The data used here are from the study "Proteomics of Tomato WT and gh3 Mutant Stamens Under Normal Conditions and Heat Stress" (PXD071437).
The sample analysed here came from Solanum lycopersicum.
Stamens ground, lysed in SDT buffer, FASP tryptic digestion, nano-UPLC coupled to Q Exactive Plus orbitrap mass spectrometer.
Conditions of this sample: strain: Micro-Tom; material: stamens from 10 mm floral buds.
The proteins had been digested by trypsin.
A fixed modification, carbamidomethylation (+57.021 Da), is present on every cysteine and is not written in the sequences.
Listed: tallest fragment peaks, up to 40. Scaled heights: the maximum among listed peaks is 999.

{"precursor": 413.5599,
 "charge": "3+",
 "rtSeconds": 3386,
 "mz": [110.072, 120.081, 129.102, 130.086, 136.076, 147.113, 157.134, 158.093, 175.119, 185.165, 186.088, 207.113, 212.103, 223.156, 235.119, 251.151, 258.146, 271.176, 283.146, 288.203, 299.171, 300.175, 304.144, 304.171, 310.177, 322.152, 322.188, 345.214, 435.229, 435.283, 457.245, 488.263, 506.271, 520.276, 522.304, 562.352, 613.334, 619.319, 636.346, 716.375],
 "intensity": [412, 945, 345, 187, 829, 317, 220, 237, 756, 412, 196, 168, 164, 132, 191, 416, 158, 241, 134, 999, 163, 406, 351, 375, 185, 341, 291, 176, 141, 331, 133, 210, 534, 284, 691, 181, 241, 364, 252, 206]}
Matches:
1. SPHLAPNSFLR (confidence 99%)
PTMs: none
Formula: C56H87N17O15
Theoretical neutral mass: 1237.6568 Da
Error: +0.9 ppm
Explained intensity: 58%
Backbone bonds with an ion: 6 of 10
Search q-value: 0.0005
Residues whose order the peaks leave open: S1-H3, L4-A5, S8-F9
Ions assigned:
mz,ion
110.07,immonium H
120.08,immonium F
158.09,y(1)-17
175.12,y(1)
212.10,int. PN
223.16,int. HL-28
235.12,int. PH
251.15,int. HL
271.18,y(2)-17
288.20,y(2)
304.14,b(3)-18
322.15,b(3)
322.19,int. HLA
488.26,b(5)-18
506.27,b(5)
522.30,y(4)
619.32,y(5)-17
636.35,y(5)
716.38,y(6)-17